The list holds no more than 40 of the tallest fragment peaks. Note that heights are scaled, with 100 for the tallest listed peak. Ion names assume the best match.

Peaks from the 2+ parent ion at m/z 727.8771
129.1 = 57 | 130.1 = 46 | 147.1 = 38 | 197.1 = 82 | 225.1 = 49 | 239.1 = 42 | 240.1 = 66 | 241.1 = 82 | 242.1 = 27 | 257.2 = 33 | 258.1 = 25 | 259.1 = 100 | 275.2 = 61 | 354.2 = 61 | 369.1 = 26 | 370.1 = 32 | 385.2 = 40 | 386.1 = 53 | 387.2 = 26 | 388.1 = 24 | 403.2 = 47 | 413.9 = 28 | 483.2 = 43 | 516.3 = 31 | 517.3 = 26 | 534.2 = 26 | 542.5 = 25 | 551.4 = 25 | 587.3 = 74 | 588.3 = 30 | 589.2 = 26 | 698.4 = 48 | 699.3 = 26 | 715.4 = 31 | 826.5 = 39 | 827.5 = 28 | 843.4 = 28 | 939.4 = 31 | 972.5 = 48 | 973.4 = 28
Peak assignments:
y1 +K 147.1
y2 +K 275.2
y3 +Q 403.2
y4 +L 516.3
y5 +A 587.3
y6 +Q 715.4
y7 +Q 843.4
y8 +E 972.5
y9++ +E 551.4
b2 +(-nh3)-QL 225.1
b3 +E 354.2
b4 +E 483.2
b8 939.4
y1-H2O 129.1
y2-H2O 257.2
y3-H2O 385.2
y9-H2O++ 542.5
a2 197.1
y5 iso1 588.3
y8 iso1 973.4
Sequence: (-nh3)-QLEEEQQALQKK (99%)
Molecular formula: C62H103N17O23; Calculated mass: 1453.7413 Da; Explained intensity: 52%; Cleavages seen: 10 of 11; Species: Rattus norvegicus; Observed mass: 1453.740 Da

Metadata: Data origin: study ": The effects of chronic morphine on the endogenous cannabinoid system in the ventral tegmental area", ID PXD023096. Source species: Rattus norvegicus. The sample: strain: Sprague Dawley; material: ventral tegmental area tissue; extract: RIPA lysate, SDS-PAGE in-gel trypsin digest. Instrument | Orbitrap Fusion Lumos. Fragment m/z values are accurate only to about 0.5.